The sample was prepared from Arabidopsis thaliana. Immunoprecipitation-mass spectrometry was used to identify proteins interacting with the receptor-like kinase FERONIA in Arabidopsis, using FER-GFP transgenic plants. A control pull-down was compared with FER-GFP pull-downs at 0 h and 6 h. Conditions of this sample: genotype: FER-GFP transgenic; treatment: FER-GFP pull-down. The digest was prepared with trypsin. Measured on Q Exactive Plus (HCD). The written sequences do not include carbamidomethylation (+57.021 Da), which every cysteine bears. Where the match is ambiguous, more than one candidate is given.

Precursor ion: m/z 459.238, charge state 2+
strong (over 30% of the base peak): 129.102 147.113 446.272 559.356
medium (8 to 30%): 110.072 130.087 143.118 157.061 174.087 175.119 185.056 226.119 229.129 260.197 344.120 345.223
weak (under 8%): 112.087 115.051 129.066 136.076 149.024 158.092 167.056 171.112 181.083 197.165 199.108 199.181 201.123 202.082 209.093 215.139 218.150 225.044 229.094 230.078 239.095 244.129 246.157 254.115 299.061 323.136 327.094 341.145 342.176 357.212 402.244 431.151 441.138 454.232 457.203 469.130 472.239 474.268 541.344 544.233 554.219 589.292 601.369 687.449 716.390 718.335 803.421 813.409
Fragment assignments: 147.113 y1 | 260.197 y2 | 601.369 y5 | 716.390 y6 | 803.421 y7 | 202.082 b2 | 431.151 b4 | 129.102 y1-H2O | 130.087 y1-NH3 | 185.056 b2-NH3 | 174.087 a2
Putative peptide: NSDNNLIK - 0.99
Modified residues: none; Calculated monoisotopic mass: 916.4614 Da; Matched intensity: 34%; Bond coverage: 6 of 7; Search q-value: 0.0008; Protein match: GDP-mannose 3,5-epimerase (At5g28840, Q93VR3); Residues the ladder does not order: N5-L6